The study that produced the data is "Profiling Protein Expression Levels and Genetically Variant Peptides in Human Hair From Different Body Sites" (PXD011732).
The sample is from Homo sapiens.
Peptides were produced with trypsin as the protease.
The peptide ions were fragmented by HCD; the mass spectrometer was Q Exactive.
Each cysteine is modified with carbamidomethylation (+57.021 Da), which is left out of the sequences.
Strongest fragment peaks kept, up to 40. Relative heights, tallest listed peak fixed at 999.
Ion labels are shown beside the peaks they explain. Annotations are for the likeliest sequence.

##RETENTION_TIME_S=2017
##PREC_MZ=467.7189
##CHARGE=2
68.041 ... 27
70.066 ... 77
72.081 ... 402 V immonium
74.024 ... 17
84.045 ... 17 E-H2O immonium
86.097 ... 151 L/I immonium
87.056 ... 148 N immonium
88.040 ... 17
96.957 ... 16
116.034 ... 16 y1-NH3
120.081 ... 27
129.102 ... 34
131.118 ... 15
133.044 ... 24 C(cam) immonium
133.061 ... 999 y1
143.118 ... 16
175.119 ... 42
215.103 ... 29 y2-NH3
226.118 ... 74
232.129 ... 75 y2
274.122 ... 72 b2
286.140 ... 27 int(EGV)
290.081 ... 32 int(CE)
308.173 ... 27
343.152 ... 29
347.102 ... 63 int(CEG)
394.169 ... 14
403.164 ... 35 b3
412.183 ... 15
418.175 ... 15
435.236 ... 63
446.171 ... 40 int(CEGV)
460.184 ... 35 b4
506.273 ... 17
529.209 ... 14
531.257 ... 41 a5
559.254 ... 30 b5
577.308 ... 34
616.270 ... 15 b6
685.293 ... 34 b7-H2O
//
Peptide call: LCEGVGSVN (prob. 0.99)
Theoretical neutral mass: 933.4226 Da
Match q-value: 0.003
Measured neutral mass: 933.423 Da
Peptide ends: one end was not made by the enzyme